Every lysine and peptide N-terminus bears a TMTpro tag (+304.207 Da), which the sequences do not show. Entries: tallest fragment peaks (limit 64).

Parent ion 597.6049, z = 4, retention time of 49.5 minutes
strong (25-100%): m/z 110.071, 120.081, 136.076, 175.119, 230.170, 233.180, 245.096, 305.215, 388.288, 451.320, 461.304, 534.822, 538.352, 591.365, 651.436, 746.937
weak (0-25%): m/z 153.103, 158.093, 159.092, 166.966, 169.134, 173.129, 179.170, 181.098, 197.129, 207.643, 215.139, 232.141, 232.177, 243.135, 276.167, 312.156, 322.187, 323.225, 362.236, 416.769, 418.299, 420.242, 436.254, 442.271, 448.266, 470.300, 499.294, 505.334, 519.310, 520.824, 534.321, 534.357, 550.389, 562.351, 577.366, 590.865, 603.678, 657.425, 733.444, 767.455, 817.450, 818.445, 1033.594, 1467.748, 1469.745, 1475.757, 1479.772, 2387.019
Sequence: KMAELPVDPM(+15.99)LSK (prob. 0.98)
Modifications: oxidation on M10 | Molecular formula: C88[13C]21H186N18[15N]6O29S2 | Theoretical neutral mass: 2386.3786 Da | Intensity explained: 29% | Bond coverage: 7 of 12 | Protein match: Pre-mRNA-splicing factor ATP-dependent RNA helicase DHX16 (DHX16, O60231) | Protein's organism: Homo sapiens | Order taken from the database: K1-A3, P6-D8, P9-M10
Fragment matches:
y1 451.32
y2 538.35
y3 651.44
y5^2 448.27
b3^2 470.30
b4^2 534.82
b5^2 591.37
b8^2 746.94
internal-PVD 312.16
cleaved tag 305.22

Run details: Organism of origin: Homo sapiens. Sample conditions: strain: LNCaP; material: nuclear lysate. The enzyme used for digestion was trypsin. Instrument used: Orbitrap Exploris 480. Fragmentation used: HCD.